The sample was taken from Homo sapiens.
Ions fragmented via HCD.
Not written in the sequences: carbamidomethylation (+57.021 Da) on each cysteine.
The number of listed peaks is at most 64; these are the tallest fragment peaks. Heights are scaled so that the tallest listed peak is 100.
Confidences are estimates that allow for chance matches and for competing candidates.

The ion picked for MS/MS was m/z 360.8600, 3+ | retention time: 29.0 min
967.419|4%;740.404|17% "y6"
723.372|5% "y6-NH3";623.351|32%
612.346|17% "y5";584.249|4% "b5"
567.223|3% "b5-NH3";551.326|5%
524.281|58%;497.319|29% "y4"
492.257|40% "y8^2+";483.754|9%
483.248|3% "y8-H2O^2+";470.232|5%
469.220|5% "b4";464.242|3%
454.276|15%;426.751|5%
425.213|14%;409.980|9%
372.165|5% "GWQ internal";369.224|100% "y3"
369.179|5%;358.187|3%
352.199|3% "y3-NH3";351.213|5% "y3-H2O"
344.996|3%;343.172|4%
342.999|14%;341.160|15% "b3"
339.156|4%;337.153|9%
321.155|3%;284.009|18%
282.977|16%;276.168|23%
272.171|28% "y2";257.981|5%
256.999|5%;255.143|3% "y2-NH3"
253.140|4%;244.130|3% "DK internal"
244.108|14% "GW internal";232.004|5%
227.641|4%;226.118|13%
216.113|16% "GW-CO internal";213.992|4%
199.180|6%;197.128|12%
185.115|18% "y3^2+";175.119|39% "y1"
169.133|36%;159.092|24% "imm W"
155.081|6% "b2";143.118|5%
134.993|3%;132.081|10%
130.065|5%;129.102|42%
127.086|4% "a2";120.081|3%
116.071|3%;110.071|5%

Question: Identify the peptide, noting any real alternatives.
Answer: PGWQDKPPR, probability 0.90

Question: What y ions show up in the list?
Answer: y1, y2, y3, y4, y5, y6 and y8.

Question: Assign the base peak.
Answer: The peak at m/z 369.224 comes from y3, that is, the last 3 residues (PPR), charge 1+.